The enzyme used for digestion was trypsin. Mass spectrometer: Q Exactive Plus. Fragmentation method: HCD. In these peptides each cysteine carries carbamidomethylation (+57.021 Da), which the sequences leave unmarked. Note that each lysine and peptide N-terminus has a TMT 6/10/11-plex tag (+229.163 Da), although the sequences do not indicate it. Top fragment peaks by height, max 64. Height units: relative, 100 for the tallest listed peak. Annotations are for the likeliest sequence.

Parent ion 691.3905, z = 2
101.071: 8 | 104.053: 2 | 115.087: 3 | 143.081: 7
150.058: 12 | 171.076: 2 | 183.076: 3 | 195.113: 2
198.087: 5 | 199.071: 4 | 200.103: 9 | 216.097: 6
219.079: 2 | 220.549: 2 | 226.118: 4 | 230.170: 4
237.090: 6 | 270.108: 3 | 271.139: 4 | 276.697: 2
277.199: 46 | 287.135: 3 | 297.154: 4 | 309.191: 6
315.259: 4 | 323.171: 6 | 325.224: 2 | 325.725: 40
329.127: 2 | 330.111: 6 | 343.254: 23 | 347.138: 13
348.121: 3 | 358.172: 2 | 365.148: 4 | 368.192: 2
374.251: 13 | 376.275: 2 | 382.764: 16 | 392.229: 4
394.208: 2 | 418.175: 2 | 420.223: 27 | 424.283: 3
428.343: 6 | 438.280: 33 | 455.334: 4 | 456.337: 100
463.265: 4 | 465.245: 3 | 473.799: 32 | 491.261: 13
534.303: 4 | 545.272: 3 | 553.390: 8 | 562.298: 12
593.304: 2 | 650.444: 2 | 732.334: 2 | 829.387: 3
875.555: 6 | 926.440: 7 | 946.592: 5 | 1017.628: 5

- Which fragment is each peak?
  m/z 150.058: y(1)
m/z 237.090: y(2)
m/z 365.148: y(3)
m/z 732.334: y(7)
m/z 829.387: y(8)
m/z 926.440: y(9)
m/z 343.254: b(1)
m/z 456.337: b(2)
m/z 553.390: b(3)
m/z 650.444: b(4)
m/z 875.555: b(6)
m/z 946.592: b(7)
m/z 1017.628: b(8)
m/z 219.079: y(2)-18
m/z 347.138: y(3)-18
m/z 348.121: y(3)-17
m/z 418.175: y(4)-18
m/z 315.259: a(1)
m/z 428.343: a(2)
m/z 271.139: internal-QAA
m/z 287.135: internal-AQS
m/z 297.154: internal-PQA
m/z 323.171: internal-PPQ
m/z 358.172: internal-AAQS
m/z 368.192: internal-PQAA
m/z 394.208: internal-PPQA
m/z 420.223: internal-PPPQ
m/z 465.245: internal-PPQAA
m/z 491.261: internal-PPPQA
m/z 562.298: internal-PPPQAA
m/z 593.304: internal-PPQAAQ
m/z 101.071: Q immonium
m/z 104.053: M immonium
m/z 230.170: intact tag

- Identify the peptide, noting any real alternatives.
  LIPPPQAAQSM
Estimated confidence: 99%
Other contenders: -

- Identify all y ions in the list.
  y1, y2, y3, y7, y8 and y9.

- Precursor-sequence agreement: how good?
  The theoretical m/z is 691.3892, which gives an error of +1.9 ppm.

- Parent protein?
  FAD-binding protein (DQK91_10490, A0A6P1ZFW2), residues 213 to 223.

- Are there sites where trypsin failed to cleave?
  Zero missed sites.